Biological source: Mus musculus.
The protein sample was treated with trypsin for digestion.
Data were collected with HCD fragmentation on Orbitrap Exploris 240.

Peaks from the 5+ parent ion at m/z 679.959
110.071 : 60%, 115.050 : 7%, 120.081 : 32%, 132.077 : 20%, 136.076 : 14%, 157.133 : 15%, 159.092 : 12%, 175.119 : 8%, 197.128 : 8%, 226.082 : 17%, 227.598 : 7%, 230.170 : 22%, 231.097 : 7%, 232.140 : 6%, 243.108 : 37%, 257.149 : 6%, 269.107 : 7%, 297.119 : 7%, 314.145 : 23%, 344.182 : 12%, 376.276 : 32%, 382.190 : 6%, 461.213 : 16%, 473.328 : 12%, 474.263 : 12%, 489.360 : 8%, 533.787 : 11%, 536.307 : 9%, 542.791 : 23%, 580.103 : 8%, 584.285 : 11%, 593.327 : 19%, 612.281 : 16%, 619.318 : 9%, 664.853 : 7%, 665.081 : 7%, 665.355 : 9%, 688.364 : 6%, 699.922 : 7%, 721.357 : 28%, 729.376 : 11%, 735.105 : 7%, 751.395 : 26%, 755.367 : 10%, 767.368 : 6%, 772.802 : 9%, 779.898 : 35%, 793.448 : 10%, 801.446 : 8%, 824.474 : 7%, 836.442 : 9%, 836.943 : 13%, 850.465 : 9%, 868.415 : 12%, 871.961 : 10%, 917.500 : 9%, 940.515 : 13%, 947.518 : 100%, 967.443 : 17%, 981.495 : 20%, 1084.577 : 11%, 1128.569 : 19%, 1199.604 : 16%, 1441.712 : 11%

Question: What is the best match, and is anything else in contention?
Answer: NQAFLTGSHISVADLVAITELMHPVSAGC[Carbamidomethyl]K[TMT6plex] [0.99]

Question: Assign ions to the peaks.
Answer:
y7	947.52
imm(H)	110.07
b2	243.11
y12++	779.90
imm(F)	120.08
y1	376.28
b14++	721.36
y5	751.40
b3	314.15
y8++	542.79
intact tag	230.17
y3	593.33
b2-NH3	226.08
b4	461.21
y13++ 13C	836.94
internal-ITE	344.18
y7++	474.26
y8	1084.58
y8-H2O++	533.79
b14	1441.71
y11++	729.38
y14++	871.96
y13++	836.44
y10++ 13C	665.36
b12-H2O++	619.32
y2	536.31
y6	850.47
internal-PV	197.13
internal-TE	231.10
internal-MH	269.11
b3-NH3	297.12
y10++	664.85
internal-LMH	382.19